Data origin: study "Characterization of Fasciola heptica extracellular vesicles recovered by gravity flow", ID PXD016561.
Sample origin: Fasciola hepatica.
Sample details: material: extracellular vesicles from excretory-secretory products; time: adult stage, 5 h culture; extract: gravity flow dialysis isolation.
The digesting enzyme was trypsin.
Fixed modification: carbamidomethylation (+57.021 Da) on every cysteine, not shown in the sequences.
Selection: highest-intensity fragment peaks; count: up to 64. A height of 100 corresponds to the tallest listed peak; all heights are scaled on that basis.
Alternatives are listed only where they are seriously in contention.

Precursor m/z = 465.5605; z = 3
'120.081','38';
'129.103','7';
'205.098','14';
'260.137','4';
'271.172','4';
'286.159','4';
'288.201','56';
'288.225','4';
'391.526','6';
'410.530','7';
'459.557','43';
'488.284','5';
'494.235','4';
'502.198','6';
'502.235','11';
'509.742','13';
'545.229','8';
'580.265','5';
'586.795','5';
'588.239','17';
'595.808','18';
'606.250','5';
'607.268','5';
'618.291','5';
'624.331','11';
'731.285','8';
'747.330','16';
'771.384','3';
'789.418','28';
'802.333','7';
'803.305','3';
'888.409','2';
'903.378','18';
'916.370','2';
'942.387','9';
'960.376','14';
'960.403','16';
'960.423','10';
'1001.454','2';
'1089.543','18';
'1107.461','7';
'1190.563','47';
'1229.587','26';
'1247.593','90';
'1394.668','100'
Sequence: FGTANDTREDLR, very high
Chemical formula: C57H91N19O22
Calculated monoisotopic mass: 1393.6586 Da
Mass error: +0.8 ppm
Bonds covered: 6 of 11
Residues whose order the peaks leave open: N5-D6, T7-D10, L11-R12
Ion assignments: 120.081 is imm. F | 205.098 is b2 | 271.172 is y2-NH3 | 288.201 is y2 | 459.557 is p-H2O+++ | 509.742 is y8++ | 545.229 is b10-H2O++ | 586.795 is y10-H2O++ | 588.239 is b6-H2O | 606.250 is b6 | 789.418 is y6 | 1001.454 is y8-NH3 | 1089.543 is y9 | 1107.461 is b10 | 1190.563 is y10 | 1229.587 is y11-H2O | 1247.593 is y11 | 1394.668 is p